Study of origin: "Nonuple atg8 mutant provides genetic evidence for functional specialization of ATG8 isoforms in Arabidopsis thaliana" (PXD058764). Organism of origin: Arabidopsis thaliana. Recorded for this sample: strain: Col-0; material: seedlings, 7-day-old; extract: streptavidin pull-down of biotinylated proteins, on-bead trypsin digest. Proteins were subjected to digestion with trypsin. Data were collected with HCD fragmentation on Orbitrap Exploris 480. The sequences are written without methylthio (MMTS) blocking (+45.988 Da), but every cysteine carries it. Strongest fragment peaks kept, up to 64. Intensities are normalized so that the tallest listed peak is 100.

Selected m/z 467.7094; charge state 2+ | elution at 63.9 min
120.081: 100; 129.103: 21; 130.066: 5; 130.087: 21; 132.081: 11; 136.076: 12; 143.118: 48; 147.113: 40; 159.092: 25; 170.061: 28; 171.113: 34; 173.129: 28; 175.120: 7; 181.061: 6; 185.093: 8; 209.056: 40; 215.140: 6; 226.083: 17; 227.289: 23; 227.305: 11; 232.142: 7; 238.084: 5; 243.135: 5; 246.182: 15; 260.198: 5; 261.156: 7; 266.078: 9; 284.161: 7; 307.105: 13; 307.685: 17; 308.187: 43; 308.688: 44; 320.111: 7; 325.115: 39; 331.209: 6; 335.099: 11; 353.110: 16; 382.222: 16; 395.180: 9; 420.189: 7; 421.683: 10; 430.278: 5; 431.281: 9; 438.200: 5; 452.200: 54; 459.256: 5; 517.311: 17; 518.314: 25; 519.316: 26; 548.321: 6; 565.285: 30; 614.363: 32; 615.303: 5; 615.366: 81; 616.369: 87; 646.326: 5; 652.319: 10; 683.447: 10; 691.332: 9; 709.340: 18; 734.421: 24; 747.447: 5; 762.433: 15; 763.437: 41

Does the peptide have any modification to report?
Yep: cyclisation to pyroglutamate on the N-terminus.

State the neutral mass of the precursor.
A neutral mass of 933.404 Da follows from (m/z − 1.00728) × 2.

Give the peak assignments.
y1 = 147.113; y2 = 246.182; y3 = 395.180; y4 = 452.200; y5 = 565.285; y6 = 652.319; y7 = 709.340; b2 = 226.083; y1-H2O = 129.103; y1-NH3 = 130.087; y7-H2O = 691.332; b2-NH3 = 209.056; b3-NH3 = 266.078; b4-NH3 = 353.110; int LGC = 320.111

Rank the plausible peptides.
[Gln->pyro-Glu]-QNGSLGCVK [0.99]

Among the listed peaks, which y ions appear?
y1, y2, y3, y4, y5, y6 and y7.

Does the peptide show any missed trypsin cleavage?
No missed cleavages.